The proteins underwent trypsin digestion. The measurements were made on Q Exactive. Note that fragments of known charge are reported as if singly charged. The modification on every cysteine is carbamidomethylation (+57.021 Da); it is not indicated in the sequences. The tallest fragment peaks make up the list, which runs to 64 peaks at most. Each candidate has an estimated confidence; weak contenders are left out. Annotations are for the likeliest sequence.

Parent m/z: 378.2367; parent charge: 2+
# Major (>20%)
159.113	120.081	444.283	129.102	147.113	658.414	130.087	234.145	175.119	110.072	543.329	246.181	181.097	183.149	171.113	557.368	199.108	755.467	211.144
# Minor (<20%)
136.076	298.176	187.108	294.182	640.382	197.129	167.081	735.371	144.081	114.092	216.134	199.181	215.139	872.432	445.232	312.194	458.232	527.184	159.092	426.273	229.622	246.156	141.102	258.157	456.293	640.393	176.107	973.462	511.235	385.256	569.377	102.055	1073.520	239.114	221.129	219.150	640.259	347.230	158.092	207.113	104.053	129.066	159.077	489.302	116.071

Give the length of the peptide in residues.
The peptide is 7 residues long.

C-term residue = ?
Lysine, symbol K.

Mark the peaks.
y(4) 444.283, y(1)-H2O 129.102, y(1) 147.113, y(6) 658.414, y(1)-NH3 130.087, y(2) 234.145, b(2)-H2O 181.097, a(2) 171.113, y(5) 557.368, b(2) 199.108, prec 755.467, int(PLS) 298.176, b(3)-H2O 294.182, y(2)-H2O 216.134, b(3) 312.194, y(4)-H2O 426.273, y(3) 347.230

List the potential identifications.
{"PTLPLSK": 0.99}